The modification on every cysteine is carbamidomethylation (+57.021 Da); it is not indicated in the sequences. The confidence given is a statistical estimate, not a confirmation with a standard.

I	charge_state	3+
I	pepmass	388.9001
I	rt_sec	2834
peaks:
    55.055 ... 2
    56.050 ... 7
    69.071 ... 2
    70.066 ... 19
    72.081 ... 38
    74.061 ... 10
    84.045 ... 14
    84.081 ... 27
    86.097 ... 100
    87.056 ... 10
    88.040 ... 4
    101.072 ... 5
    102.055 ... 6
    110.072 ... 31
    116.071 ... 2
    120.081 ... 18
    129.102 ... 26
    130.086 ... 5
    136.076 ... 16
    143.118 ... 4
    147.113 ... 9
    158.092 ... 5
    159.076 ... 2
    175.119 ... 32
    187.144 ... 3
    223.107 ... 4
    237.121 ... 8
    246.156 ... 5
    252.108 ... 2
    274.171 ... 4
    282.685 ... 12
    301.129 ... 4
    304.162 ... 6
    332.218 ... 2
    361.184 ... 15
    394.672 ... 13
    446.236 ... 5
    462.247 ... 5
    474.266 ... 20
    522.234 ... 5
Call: KVHNLVIGER, probable, 90%
PTMs: none | Formula: C51H89N17O14 | Theoretical neutral mass: 1163.6775 Da | Share of listed intensity explained: 61% | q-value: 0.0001 | Neutral mass: 1163.678 Da
Explained peaks:
86.097 → immonium L/I
72.081 → immonium V
175.119 → y1
110.072 → immonium H
84.081 → immonium K-17
474.266 → y4
361.184 → y3
84.045 → immonium E-18
87.056 → immonium N
102.055 → immonium E
304.162 → y2
158.092 → y1-17
462.247 → b4-17
252.108 → internal HN

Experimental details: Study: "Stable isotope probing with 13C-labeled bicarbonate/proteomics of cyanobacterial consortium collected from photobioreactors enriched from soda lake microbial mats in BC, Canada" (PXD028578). Sample conditions: organism: cyanobacterial consortium (Candidatus Phormidium alkaliphilum with heterotrophic bacteria); material: cell pellet; treatment: 13C-bicarbonate (2% 13C); setting: stirred photobioreactor, 16:8 h light:dark. Digestion was done with trypsin. These are HCD spectra acquired on Q Exactive.